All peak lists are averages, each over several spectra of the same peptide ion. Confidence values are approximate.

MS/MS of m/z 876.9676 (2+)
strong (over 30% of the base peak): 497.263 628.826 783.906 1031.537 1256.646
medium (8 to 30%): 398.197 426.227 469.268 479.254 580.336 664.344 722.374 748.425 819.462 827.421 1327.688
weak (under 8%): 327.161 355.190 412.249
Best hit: VSPAAAPQPDAPAPAPAPK (confident, 99%)
Explained intensity: 96%
Residues the ladder does not order: P3-A4, P7-Q8, P9-D10, P12-A13, P14-A15, P16-K19
Ion assignments: int SPAA = 327.161, b(4) = 355.190, y(4) = 412.249, b(5) = 426.227, a(6) = 469.268, b(6)-H2O = 479.254, b(6) = 497.263, y(6) = 580.336, y(13)++ = 628.826, y(14)++ = 664.344, b(8) = 722.374, y(8) = 748.425, y(17)++ = 783.906, y(9) = 819.462, y(18)++ = 827.421, y(11) = 1031.537, y(13) = 1256.646, y(14) = 1327.688

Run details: The analysed material came from Zea mays. MS2 fragmentation method: CID.